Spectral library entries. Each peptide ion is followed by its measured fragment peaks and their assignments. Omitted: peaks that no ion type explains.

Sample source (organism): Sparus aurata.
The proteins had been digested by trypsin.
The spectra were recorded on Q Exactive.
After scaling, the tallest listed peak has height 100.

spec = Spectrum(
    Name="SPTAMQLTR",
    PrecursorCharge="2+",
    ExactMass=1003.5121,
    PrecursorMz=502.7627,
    m_z=[70.066, 74.061, 84.045, 86.097, 101.071, 104.053, 157.097, 175.119, 185.092, 268.128, 276.166, 389.249, 517.307, 648.348, 719.384, 820.430],
    RelativeIntensity=[100, 36, 21, 98, 9, 14, 62, 25, 19, 8, 8, 12, 23, 31, 24, 19],
    label=["P immonium", "T immonium", "Q-NH3 immonium", "L/I immonium", "Q immonium", "M immonium", "a2", "y1", "b2", "b3-H2O", "y2", "y3", "y4", "y5", "y6", "y7"]
)
Confidence in the match: 0.99

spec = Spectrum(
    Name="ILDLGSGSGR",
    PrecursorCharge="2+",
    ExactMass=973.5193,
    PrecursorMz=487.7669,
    m_z=[86.097, 112.087, 175.118, 199.180, 227.175, 319.170, 342.202, 520.247, 633.331, 748.354],
    RelativeIntensity=[100, 6, 7, 31, 17, 5, 16, 25, 13, 15],
    label=["L/I immonium", "R-NH3 immonium", "y1", "a2", "b2", "y3", "b3", "y6", "y7", "y8"]
)
Confidence in the match: 0.99